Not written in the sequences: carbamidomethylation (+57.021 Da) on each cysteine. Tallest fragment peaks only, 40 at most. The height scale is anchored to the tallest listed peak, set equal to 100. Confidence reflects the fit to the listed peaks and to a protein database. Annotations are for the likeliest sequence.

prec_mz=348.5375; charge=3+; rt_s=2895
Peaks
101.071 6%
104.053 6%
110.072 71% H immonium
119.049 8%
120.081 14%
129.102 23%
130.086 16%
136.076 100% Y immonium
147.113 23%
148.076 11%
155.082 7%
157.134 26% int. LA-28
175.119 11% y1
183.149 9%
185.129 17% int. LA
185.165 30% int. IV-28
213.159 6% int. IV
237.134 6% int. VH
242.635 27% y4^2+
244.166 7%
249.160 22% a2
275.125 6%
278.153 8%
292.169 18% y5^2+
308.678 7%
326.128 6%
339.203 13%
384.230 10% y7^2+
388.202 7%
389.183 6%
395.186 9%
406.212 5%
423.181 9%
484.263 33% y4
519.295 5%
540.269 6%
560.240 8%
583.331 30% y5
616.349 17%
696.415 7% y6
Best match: YLAIVHATR, high, 99%
Chemical formula: C48H78N14O12; Monoisotopic mass: 1042.5924 Da; Precursor mass error: -1.6 ppm; Matched intensity: 63%; Measured neutral mass: 1042.591 Da; Residues the ladder does not order: Y1-L2, H6-T8

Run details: Organism: Homo sapiens. Conditions of this sample: material: saliva; clinical group: healthy; fraction: 4. Proteolytic enzyme: trypsin. Fragmented by HCD.